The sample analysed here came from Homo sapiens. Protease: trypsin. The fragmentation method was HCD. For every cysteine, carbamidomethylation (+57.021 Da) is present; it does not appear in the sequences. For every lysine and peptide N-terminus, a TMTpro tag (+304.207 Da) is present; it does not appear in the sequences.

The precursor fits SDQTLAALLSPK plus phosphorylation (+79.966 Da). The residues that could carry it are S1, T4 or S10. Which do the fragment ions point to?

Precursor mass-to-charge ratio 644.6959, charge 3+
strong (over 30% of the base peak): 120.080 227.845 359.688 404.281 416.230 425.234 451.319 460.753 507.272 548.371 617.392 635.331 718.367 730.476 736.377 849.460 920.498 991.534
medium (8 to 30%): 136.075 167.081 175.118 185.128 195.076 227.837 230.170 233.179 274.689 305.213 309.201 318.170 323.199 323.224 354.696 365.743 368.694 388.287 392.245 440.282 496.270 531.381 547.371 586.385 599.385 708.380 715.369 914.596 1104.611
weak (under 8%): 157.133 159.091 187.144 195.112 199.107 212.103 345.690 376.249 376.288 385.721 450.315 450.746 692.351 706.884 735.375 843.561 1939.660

b4 at 736.377, b6 at 920.498 and b7 at 991.534 can be explained by S10 but not by T4. It is S10, and not S1, that fits b4 at 736.377, b6 at 920.498 and b7 at 991.534. The modification resides on S10; written in full, SDQTLAALLS(ph)PK.

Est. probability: 99%
Peaks accounted for: y1 = 451.319, y2 = 548.371, y2 2+ = 274.689, y3 = 715.369, b1 = 392.245, b2 = 507.272, b3 = 635.331, b4 = 736.377, b5 = 849.460, b6 = 920.498, b7 = 991.534, b8 = 1104.611, y3-H3PO4 = 617.392, y3-H3PO4 2+ = 309.201, y4-H3PO4 = 730.476, y4-H3PO4 2+ = 365.743, y5-H3PO4 = 843.561, y6-H3PO4 = 914.596, b4-H2O = 718.367, a4 = 708.380, int(LA-CO) = 157.133, int(LA) = 185.128, tag ion = 305.213